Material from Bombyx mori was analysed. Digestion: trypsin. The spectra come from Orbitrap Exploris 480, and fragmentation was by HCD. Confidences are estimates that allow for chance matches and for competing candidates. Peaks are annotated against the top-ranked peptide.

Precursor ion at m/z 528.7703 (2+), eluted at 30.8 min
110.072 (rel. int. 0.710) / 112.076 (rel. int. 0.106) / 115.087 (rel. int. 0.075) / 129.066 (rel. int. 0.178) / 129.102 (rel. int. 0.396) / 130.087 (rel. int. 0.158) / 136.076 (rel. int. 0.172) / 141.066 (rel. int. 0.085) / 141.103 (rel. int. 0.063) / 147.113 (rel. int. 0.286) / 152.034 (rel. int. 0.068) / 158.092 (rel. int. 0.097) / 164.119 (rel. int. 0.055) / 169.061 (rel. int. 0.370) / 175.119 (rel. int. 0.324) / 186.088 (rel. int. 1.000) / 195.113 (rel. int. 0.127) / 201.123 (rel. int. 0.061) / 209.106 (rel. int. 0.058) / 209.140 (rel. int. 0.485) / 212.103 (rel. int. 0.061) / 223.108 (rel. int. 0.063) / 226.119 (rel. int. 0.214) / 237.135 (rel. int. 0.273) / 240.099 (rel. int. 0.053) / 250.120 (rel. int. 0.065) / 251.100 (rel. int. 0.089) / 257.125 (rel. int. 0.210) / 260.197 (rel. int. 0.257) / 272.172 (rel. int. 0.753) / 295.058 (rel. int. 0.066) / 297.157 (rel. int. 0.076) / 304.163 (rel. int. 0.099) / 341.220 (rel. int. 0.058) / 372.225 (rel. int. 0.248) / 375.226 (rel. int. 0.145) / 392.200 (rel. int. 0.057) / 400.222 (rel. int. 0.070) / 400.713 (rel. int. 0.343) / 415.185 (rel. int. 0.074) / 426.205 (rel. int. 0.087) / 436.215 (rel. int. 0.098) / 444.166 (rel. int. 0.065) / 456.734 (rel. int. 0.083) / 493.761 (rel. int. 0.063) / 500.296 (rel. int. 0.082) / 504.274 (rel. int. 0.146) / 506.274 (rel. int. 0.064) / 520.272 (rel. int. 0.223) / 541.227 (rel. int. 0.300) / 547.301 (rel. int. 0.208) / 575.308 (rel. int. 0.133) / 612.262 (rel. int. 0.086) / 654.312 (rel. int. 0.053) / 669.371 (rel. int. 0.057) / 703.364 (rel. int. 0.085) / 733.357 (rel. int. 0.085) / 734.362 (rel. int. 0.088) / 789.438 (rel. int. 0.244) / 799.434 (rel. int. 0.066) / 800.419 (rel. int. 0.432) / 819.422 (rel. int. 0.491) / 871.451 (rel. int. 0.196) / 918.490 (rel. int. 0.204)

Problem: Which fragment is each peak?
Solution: 147.113 (y1 +K) | 260.197 (y2 +L) | 375.226 (y3 +N(+0.98)) | 504.274 (y4 +E) | 575.308 (y5 +A) | 703.364 (y6 +Q) | 800.419 (y7 +P) | 400.713 (y7++) | 871.451 (y8 +A) | 186.088 (b2 +GQ) | 257.125 (b3 +A) | 129.102 (y1-H2O) | 130.087 (y1-NH3) | 392.200 (y7-NH3++) | 169.061 (b2-NH3) | 240.099 (b3-NH3) | 158.092 (a2) | 297.157 (int. QAP) | 541.227 (int. PQAEN(+0.98)) | 654.312 (int. PQAEN(+0.98)L)

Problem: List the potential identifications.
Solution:
* GQAPQAEN(+0.98)LK, 0.99

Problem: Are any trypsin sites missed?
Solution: None.

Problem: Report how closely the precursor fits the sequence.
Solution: Expected m/z 528.7696; deviation +1.2 ppm.

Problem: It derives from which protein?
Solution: Apolipophorins (A0A8R2AHC4), residues 1828 to 1837; number of other genes with the same peptide: 2.